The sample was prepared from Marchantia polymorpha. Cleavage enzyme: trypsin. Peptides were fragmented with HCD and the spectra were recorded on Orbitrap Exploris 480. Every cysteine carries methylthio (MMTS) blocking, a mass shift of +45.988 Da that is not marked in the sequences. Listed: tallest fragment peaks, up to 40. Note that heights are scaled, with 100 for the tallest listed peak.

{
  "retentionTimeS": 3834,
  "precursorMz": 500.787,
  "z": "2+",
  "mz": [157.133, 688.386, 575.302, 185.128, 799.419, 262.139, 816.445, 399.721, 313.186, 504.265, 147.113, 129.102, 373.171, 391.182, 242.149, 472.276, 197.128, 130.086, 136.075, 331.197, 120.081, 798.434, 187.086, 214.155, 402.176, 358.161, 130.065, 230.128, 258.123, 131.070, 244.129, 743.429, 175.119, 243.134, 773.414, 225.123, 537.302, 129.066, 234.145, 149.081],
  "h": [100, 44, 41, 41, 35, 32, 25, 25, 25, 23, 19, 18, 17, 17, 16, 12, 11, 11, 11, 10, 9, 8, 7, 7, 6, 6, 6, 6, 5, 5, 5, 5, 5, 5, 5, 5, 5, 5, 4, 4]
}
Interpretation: ALQLALEDK [high]
Explained intensity: 81%
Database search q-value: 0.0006
Protein match: PPIase cyclophilin-type domain-containing protein (AXG93_2884s1190, A0A176WNB5)
Organism: Marchantia polymorpha
Neutral mass: 999.559 Da
Stretches of unproven order: A1-L2
Assignments: 157.133 a2, 688.386 y6, 575.302 y5, 185.128 b2, 799.419 y7-NH3, 262.139 y2, 816.445 y7, 399.721 y7-H2O 2+, 313.186 b3, 504.265 y4, 147.113 y1, 129.102 y1-H2O, 373.171 y3-H2O, 391.182 y3, 242.149 internal-LQ, 130.086 y1-NH3, 798.434 y7-H2O, 214.155 internal-LQ-CO, 358.161 internal-LED, 244.129 y2-H2O, 243.134 internal-LE, 225.123 internal-LE-H2O